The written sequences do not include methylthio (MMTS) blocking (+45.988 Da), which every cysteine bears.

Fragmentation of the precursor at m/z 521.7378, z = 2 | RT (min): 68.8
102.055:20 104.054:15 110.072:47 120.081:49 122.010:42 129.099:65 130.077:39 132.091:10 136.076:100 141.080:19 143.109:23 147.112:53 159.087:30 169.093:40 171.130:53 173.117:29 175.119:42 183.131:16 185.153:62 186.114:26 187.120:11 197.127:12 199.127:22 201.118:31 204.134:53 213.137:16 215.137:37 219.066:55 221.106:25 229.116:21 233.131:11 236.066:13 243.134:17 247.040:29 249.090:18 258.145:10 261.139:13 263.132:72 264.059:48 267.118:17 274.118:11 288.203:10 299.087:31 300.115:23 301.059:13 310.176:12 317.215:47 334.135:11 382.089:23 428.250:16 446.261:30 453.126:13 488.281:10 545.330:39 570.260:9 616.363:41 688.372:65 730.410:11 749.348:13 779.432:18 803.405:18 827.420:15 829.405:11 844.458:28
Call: CNYAVELGK
How sure: confident
Not ruled out: none in contention
Modified residues: only the fixed ones
Theoretical neutral mass: 1041.4623 Da
Precursor mass error: -1.2 ppm
Explained intensity: 25%
Bond coverage: 7 of 8
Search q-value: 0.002
Residues whose order the peaks leave open: C1-N2
Ion assignments:
mz,ion
147.112,y1
204.134,y2
317.215,y3
446.261,y4
545.330,y5
616.363,y6
779.432,y7
428.250,y4-18
122.010,a1
102.055,E immonium
136.076,Y immonium

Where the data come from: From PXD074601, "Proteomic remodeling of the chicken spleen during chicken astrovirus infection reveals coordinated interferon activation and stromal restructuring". The sample comes from Gallus gallus. The peptides come from proteins digested with trypsin. Mass spectrometer: Q Exactive.